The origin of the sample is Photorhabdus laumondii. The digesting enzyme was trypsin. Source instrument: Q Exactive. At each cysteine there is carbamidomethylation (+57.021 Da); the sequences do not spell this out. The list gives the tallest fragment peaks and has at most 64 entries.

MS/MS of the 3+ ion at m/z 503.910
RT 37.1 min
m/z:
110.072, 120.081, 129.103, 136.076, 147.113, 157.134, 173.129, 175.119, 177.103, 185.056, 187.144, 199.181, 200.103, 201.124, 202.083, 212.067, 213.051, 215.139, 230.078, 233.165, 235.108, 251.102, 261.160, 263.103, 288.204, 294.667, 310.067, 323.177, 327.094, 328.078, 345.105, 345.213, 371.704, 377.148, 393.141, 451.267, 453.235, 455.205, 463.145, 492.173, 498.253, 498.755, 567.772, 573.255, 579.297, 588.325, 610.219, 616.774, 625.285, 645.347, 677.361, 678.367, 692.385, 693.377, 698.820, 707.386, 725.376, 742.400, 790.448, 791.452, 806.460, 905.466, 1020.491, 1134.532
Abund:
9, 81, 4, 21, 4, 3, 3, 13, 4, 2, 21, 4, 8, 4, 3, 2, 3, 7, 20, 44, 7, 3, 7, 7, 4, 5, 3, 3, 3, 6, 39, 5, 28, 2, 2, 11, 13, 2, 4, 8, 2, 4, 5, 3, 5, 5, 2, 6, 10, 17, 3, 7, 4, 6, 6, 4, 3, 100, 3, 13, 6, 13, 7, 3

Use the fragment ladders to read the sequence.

Converting the precursor at m/z 503.910 (3+) to neutral mass gives 1508.708 Da.

y ladder, starting at 19.018 for water plus a proton, read from the C-terminus:
y1 175.119: +156.101 = R
y2 288.204: +113.085 = L/I
y3 451.267: +163.063 = Y
y4 588.325: +137.058 = H
y5 645.347: +57.022 = G
y6 742.400: +97.053 = P
y7 905.466: +163.066 = Y
y8 1020.491: +115.025 = D
y9 1134.532: +114.041 = N
Last y ion to whole peptide (MH+): 375.18 = an open gap

What the steps support is <375.18>NDYPGHYLR; they leave the rest open. Each L may be isoleucine.

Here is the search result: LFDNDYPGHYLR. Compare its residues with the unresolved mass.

The gap of 375.18 is LFD, calculated 375.179.
Its calculated mass is 1508.705 Da, and the precursor gives 1508.708.

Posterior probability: 99%
Peak identities:
742.400 y6
120.081 immonium F
233.165 a2
345.105 int. DND
371.704 y6²⁺
136.076 immonium Y
230.078 int. DN
645.347 y5
905.466 y7
175.119 y1
453.235 y7²⁺
451.267 y3
625.285 y10²⁺
110.072 immonium H
492.173 int. FDND
1020.491 y8
261.160 b2
263.103 int. FD
235.108 int. FD-CO
698.820 y11²⁺
616.774 y10-NH3²⁺
588.325 y4
567.772 y9²⁺
294.667 y4²⁺
288.204 y2
725.376 y6-NH3
202.083 int. DN-CO
1134.532 y9
323.177 y5²⁺
455.205 int. YPGH
393.141 int. NDY
377.148 int. FDN